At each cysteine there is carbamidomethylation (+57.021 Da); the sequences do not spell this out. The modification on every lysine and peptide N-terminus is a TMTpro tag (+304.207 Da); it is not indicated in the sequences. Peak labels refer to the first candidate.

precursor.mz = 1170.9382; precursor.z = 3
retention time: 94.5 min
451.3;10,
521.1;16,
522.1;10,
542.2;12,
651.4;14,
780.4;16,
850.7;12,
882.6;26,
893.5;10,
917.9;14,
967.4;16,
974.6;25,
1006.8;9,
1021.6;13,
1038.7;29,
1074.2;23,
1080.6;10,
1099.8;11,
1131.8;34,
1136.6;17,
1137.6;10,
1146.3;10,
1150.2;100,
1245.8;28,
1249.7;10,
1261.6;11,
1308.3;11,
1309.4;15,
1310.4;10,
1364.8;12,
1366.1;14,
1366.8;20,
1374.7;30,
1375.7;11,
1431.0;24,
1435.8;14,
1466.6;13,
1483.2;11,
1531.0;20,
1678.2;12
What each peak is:
451.3  y1
651.4  y3
780.4  y4
893.5  y5
1021.6  y6
1136.6  y7
1249.7  y8
1364.8  y9
1435.8  y10
882.6  b9^2+
974.6  b11^2+
1038.7  b12^2+
1074.2  b13^2+
1131.8  b14^2+
1245.8  b16^2+
1366.1  b18^2+
1431.0  b19^2+
1466.6  b20^2+
1531.0  b21^2+
1137.6  y7 isotope
Putative peptide: EKEFEETM(ox)DALQADIDQLEAEK, 0.99
Formula: C133[13C]21H247N29[15N]6O54S
Theoretical neutral mass: 3509.7905 Da
Precursor error: +0.6 ppm
Explained intensity: 51%
Cleavages seen: 12 of 21
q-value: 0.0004
Species: Homo sapiens
Observed mass: 3509.793 Da

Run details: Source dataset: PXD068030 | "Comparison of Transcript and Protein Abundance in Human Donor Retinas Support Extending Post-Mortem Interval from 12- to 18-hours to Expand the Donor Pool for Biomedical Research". The sample was taken from Homo sapiens. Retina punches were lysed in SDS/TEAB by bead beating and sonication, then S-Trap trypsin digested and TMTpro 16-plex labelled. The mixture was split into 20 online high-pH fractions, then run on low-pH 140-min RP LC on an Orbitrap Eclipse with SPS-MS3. Conditions of this sample: material: retina (macular punch inferior to fovea); mixed in multiplex: post-mortem interval 12 h and 18 h, 7 donors; fraction: high pH fraction 20% acetonitrile. Proteins were subjected to digestion with trypsin. The mass spectrometer used was Orbitrap Eclipse, with CID as the fragmentation method. Expect fragment mass errors of up to 0.5 m/z.